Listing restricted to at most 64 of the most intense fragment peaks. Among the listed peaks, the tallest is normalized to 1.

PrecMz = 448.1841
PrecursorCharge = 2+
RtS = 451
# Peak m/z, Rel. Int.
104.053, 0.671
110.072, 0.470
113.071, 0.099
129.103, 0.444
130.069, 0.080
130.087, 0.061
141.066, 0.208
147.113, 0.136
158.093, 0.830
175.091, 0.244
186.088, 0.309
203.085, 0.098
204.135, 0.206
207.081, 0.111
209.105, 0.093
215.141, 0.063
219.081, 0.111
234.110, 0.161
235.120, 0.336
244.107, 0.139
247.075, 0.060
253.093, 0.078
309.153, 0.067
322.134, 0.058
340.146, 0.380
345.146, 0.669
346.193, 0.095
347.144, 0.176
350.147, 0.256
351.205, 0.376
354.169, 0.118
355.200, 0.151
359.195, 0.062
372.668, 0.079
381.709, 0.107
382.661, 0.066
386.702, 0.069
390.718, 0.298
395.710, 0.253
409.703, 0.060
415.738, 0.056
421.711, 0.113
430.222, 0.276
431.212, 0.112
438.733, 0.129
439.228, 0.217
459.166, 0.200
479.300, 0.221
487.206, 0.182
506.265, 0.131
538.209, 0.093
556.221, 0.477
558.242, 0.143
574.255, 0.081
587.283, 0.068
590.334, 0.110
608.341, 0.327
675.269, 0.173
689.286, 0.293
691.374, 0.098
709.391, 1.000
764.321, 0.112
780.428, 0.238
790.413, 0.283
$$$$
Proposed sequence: MAHPHDMG
Posterior probability: 99%
Other candidates: -
Elemental formula: C36H54N12O11S2
Calculated monoisotopic mass: 894.3476 Da
Error: +6.7 ppm
Matched intensity: 36%
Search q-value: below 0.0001
From protein: Fumarate hydratase class II (fumC, Q72FY3)
Protein positions: 461-468
Residues the ladder does not order: M7-G8
Assigned peaks: 207.081 -> y2, 459.166 -> y4, 556.221 -> y5, 347.144 -> y6^2+, 764.321 -> y7, 382.661 -> y7^2+, 203.085 -> b2, 340.146 -> b3, 574.255 -> b5, 689.286 -> b6, 345.146 -> b6^2+, 538.209 -> y5-18, 675.269 -> y6-18, 322.134 -> b3-18, 175.091 -> a2, 350.147 -> internal PHD, 487.206 -> internal HPHD, 104.053 -> imm M, 110.072 -> imm H
Probably mixed in: NATEKFGK (2+, m/z 447.74): 147.113 -> y1, 186.088 -> b2, 204.135 -> y2, 351.205 -> y3, 479.300 -> y4, 608.341 -> y5, 709.391 -> y6, 780.428 -> y7

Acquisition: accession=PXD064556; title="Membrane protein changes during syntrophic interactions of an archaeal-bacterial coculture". The study covers Nitratidesulfovibrio vulgaris str. Hildenborough and Methanococcus maripaludis S2. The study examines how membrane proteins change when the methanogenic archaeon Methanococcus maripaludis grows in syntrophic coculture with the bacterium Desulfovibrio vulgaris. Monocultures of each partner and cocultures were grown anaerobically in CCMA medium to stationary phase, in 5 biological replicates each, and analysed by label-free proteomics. Digested with trypsin. Mass spectrometer Orbitrap Exploris 480, fragmentation HCD.